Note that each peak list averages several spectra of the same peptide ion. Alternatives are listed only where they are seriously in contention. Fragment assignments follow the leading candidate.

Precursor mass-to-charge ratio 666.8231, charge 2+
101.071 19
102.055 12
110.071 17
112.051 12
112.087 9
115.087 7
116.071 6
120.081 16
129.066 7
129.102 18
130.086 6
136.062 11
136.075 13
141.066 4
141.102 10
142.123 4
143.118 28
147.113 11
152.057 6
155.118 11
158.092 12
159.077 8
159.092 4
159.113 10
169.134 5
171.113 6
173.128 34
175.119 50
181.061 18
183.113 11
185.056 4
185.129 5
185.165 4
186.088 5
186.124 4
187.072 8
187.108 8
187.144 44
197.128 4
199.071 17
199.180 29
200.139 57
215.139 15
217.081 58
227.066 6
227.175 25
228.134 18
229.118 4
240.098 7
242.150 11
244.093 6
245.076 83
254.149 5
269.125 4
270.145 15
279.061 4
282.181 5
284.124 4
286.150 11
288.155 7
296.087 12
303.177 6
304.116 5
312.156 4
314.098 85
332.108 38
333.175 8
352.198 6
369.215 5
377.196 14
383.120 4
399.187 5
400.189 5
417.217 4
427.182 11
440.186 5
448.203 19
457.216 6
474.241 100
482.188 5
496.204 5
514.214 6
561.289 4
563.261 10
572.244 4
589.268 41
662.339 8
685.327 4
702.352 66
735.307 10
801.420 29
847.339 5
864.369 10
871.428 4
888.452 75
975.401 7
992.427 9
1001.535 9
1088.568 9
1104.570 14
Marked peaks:
m/z 101.071: immonium Q
m/z 102.055: immonium E
m/z 112.087: immonium R-NH3
m/z 158.092: y1-NH3
m/z 159.113: int SV-CO
m/z 175.119: y1
m/z 187.108: int SV
m/z 217.081: a2
m/z 227.066: b2-H2O
m/z 229.118: int ID
m/z 245.076: b2
m/z 270.145: int SLS-H2O
m/z 286.150: y2-NH3
m/z 288.155: int SLS
m/z 303.177: y2
m/z 304.116: a3
m/z 314.098: b3-H2O
m/z 332.108: b3
m/z 400.189: y3-NH3
m/z 417.217: y3
m/z 427.182: b4-H2O
m/z 457.216: y4-NH3
m/z 474.241: y4
m/z 514.214: b5-H2O
m/z 572.244: y5-NH3
m/z 589.268: y5
m/z 685.327: y6-NH3
m/z 702.352: y6
m/z 801.420: y7
m/z 871.428: y8-NH3
m/z 888.452: y8
m/z 1001.535: y9
m/z 1088.568: y10
Peptide candidates: {"DESLSVIDGNQR": "near certain"}
Formula: C53H89N17O23 | Monoisotopic mass: 1331.6317 Da | Matched intensity: 53% | Bonds covered: 10 of 11 | Residues the ladder does not order: D1-E2

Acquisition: Organism of origin: Escherichia coli. Acquired with HCD fragmentation.